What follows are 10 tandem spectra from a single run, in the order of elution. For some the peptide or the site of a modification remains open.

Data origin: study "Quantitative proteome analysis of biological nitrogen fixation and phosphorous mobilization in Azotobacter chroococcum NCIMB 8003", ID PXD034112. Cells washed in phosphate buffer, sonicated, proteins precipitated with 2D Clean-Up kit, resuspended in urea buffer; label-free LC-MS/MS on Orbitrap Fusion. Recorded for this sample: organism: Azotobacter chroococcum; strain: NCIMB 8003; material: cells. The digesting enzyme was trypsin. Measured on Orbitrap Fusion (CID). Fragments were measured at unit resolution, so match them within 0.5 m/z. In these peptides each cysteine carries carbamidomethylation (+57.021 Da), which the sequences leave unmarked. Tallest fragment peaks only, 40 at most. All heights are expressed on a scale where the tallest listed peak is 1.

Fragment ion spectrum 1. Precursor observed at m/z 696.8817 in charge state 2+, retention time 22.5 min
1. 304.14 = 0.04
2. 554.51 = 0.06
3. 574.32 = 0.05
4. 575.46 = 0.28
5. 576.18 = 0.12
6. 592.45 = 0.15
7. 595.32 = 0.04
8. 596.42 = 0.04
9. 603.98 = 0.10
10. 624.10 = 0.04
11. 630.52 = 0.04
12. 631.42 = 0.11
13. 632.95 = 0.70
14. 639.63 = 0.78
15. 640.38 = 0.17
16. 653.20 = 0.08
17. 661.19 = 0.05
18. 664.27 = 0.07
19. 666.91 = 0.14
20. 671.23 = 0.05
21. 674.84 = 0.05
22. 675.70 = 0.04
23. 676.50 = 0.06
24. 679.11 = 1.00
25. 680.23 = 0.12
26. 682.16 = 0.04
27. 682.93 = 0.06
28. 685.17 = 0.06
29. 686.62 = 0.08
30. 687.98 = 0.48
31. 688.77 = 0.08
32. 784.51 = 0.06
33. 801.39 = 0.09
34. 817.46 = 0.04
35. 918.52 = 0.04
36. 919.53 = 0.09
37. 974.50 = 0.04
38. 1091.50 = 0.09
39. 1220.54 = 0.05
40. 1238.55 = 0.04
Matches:
1. DFRRPEPYKGK (prob. 90%)
Backbone bonds with an ion: 4 of 10 | Precursor neutral mass: 1391.749 Da
Ion assignments: 574.32 is y5-H2O; 575.46 is b4; 592.45 is y5; 630.52 is y10-H2O^2+; 639.63 is y10^2+; 687.98 is p-H2O^2+; 784.51 is b6-NH3; 801.39 is b6; 974.50 is y8

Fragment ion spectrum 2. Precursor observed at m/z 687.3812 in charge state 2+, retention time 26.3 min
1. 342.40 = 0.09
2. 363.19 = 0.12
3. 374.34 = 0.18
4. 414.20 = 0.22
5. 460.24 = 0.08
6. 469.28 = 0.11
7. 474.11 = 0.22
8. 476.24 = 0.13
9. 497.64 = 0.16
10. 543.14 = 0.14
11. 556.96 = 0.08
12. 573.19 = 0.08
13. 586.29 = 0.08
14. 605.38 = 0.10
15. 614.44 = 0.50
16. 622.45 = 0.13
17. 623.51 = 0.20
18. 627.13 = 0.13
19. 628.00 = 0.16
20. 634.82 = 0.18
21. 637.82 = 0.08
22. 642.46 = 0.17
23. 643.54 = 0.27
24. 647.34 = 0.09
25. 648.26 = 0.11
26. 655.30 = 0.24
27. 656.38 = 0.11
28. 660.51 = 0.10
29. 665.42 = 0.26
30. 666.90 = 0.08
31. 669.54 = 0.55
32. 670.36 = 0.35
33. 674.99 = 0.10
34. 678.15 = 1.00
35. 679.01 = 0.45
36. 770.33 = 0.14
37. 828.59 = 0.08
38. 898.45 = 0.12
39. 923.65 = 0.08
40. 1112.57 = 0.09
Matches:
1. RAADEVQKLTDK (prob. 95%)
Backbone bonds with an ion: 7 of 11 | Precursor neutral mass: 1372.748 Da
Ion assignments: 363.19 is y3; 414.20 is b4; 476.24 is y4; 543.14 is b5; 556.96 is b10^2+; 586.29 is y5-H2O; 614.44 is b11^2+; 678.15 is p-H2O^2+; 770.33 is b7; 898.45 is b8; 1112.57 is b10

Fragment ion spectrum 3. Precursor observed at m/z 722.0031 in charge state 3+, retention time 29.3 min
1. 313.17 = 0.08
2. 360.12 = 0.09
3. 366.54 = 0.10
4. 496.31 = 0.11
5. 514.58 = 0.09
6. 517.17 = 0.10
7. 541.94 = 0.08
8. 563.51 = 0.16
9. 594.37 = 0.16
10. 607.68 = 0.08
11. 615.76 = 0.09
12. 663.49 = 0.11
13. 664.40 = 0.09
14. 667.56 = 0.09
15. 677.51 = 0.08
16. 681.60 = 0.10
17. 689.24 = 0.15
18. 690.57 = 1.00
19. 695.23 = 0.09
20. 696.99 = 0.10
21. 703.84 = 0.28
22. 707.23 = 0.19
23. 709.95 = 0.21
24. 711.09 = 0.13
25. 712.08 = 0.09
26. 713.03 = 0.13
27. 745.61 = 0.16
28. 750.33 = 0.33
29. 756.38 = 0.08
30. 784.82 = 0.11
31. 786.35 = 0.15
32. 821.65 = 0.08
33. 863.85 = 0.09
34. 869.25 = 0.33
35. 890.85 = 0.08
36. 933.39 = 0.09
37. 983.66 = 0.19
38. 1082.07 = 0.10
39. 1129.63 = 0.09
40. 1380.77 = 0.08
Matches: unassigned
Precursor neutral mass: 2162.987 Da

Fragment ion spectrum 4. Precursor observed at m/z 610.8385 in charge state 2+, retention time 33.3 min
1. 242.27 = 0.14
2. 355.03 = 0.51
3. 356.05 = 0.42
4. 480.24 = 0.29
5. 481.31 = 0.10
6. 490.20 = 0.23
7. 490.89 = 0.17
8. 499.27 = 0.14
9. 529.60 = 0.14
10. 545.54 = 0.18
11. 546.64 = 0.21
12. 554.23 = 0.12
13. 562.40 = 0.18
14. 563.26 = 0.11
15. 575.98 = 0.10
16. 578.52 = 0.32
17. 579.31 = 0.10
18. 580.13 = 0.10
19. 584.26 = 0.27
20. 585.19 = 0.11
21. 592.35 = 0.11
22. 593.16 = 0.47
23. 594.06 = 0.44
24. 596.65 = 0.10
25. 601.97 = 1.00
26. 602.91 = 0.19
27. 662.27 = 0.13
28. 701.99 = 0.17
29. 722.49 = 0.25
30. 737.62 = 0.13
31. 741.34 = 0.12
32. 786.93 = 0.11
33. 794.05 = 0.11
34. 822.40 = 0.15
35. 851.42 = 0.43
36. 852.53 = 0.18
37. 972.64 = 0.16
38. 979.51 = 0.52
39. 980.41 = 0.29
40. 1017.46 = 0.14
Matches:
1. LQKELEFEGK (prob. 98%)
Backbone bonds with an ion: 6 of 9 | Precursor neutral mass: 1219.662 Da
Ion assignments: 242.27 is b2; 480.24 is y4; 490.20 is y8^2+; 499.27 is b4; 554.23 is y9^2+; 601.97 is p-H2O^2+; 722.49 is y6; 741.34 is b6; 851.42 is y7; 852.53 is y7 13C; 979.51 is y8; 980.41 is y8 13C; 1017.46 is b8

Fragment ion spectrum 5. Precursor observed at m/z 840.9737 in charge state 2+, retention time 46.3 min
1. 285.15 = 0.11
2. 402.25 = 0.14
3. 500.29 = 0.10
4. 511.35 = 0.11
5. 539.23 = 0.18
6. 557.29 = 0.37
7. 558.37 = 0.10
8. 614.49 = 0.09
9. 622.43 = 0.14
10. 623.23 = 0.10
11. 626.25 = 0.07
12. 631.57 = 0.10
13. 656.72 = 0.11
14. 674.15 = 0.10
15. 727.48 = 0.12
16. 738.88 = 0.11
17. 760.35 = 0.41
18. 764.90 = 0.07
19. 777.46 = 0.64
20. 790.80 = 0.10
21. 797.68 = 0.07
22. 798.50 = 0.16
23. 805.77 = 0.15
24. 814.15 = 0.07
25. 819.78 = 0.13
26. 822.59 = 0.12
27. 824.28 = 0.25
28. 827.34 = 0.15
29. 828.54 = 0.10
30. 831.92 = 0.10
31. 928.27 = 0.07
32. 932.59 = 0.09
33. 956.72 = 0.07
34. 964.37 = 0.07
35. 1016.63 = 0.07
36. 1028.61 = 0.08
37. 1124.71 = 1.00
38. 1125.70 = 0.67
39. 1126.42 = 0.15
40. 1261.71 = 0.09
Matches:
1. FGSQHPAQTLLVAGVR (prob. 99%)
Backbone bonds with an ion: 8 of 15 | Precursor neutral mass: 1679.933 Da
Ion assignments: 402.25 is y4; 539.23 is b5-H2O; 557.29 is b5; 558.37 is b5 13C; 614.49 is y6; 622.43 is y12-H2O^2+; 626.25 is a6; 631.57 is y12^2+; 727.48 is y7; 738.88 is y14^2+; 828.54 is y8; 831.92 is p-H2O^2+; 956.72 is y9; 1124.71 is y11; 1125.70 is y11 13C; 1261.71 is y12

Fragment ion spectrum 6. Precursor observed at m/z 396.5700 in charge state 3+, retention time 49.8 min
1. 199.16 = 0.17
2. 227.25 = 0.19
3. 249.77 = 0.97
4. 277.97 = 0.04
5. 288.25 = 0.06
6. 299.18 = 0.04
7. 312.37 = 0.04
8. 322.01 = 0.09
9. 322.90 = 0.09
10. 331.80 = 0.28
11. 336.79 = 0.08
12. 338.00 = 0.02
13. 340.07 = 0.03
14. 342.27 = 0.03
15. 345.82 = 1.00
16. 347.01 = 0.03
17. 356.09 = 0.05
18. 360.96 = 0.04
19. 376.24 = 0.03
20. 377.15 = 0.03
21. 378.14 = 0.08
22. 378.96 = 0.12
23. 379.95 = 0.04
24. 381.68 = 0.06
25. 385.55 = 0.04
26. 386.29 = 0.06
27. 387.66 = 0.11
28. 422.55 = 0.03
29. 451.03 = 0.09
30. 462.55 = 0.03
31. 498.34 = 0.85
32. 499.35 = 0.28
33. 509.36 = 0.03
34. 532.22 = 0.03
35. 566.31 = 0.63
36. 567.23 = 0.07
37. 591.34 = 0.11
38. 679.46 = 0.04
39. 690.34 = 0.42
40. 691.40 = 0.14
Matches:
1. GKEFEVPLIR (prob. 75%)
Precursor neutral mass: 1186.688 Da
Ion assignments: 249.77 is y4^2+; 288.25 is y2; 299.18 is y5^2+; 336.79 is b6-H2O^2+; 345.82 is b6^2+; 451.03 is b8^2+; 498.34 is y4; 499.35 is y4 13C; 566.31 is y9^2+; 591.34 is b5; 690.34 is b6; 691.40 is b6 13C

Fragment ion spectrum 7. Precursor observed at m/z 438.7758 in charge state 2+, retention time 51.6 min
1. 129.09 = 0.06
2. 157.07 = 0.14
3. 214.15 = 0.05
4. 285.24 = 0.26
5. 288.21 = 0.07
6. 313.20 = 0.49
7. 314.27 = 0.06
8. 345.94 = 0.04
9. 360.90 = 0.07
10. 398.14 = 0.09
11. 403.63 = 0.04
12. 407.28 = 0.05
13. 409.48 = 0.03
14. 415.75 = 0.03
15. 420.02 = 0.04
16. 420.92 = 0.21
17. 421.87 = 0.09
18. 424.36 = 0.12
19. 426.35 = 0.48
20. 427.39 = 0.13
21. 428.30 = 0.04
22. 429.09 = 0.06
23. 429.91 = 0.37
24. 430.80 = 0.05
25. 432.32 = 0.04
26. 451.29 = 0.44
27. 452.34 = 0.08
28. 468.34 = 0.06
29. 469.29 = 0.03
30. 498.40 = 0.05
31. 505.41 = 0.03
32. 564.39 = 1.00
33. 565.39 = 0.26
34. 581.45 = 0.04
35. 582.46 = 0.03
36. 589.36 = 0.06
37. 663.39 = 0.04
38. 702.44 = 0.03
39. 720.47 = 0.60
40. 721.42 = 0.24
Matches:
1. GVGVLYLR (prob. 95%)
Backbone bonds with an ion: 6 of 7 | Precursor neutral mass: 875.537 Da
Ion assignments: 129.09 is a2; 157.07 is b2; 214.15 is b3; 285.24 is a4; 288.21 is y2; 313.20 is b4; 360.90 is y6^2+; 426.35 is b5; 427.39 is b5 13C; 429.91 is p-H2O^2+; 451.29 is y3; 452.34 is y3 13C; 564.39 is y4; 565.39 is y4 13C; 589.36 is b6; 663.39 is y5; 702.44 is b7; 720.47 is y6; 721.42 is y6 13C

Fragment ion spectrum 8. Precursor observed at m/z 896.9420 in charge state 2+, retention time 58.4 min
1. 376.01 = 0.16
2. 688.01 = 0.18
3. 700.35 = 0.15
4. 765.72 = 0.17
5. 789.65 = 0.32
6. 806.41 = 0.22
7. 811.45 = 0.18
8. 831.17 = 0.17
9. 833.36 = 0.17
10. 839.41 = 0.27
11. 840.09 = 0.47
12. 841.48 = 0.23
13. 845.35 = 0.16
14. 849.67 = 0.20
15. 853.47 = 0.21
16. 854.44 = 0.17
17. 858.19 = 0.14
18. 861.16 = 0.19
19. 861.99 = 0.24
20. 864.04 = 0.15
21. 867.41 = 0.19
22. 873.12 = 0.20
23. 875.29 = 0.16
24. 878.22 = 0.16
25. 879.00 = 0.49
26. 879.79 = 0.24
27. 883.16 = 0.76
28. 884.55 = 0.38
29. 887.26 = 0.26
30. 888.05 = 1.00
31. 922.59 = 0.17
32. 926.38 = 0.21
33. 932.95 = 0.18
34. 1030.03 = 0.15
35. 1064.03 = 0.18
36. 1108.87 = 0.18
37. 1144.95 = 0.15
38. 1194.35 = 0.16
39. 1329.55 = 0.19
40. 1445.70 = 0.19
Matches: no reliable match
Precursor neutral mass: 1791.869 Da

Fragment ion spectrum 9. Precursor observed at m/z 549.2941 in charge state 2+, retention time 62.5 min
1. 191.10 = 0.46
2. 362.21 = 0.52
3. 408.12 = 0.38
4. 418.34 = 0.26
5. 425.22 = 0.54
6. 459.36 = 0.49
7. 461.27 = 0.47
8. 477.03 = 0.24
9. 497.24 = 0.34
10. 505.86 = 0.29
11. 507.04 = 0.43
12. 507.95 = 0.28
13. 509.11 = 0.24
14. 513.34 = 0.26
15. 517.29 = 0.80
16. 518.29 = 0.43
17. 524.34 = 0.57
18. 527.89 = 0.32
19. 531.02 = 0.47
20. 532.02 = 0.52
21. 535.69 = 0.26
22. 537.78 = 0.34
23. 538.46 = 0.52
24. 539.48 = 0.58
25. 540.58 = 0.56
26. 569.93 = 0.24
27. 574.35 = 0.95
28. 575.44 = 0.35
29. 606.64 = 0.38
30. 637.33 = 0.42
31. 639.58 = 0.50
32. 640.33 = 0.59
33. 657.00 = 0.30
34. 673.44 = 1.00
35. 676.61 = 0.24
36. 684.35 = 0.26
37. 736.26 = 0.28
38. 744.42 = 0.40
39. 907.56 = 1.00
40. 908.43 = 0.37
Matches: unknown
Precursor neutral mass: 1096.574 Da

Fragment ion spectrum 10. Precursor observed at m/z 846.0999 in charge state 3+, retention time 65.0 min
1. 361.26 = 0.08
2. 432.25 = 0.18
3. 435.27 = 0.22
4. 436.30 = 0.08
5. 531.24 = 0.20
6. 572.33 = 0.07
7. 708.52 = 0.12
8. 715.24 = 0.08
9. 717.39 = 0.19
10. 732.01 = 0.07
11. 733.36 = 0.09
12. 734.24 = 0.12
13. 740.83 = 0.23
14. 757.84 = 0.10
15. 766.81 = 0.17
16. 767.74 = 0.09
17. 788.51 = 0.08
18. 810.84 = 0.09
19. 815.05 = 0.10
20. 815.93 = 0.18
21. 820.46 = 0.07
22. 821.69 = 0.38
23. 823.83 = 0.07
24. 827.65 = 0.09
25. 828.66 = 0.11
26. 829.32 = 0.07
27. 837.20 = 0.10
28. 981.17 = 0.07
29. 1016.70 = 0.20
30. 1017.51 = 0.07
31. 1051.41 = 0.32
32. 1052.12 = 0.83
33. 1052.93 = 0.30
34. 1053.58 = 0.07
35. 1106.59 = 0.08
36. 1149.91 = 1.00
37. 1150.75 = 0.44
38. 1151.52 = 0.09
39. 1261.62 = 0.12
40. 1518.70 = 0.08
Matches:
1. KLSPYWSGNGPVEDPGKAFAPVYG (prob. 60%)
Precursor neutral mass: 2535.278 Da
Ion assignments: 435.27 is y4; 436.30 is y4 13C; 572.33 is b5-NH3; 708.52 is b13^2+; 766.81 is b22^3+; 1051.41 is b20^2+; 1149.91 is b22^2+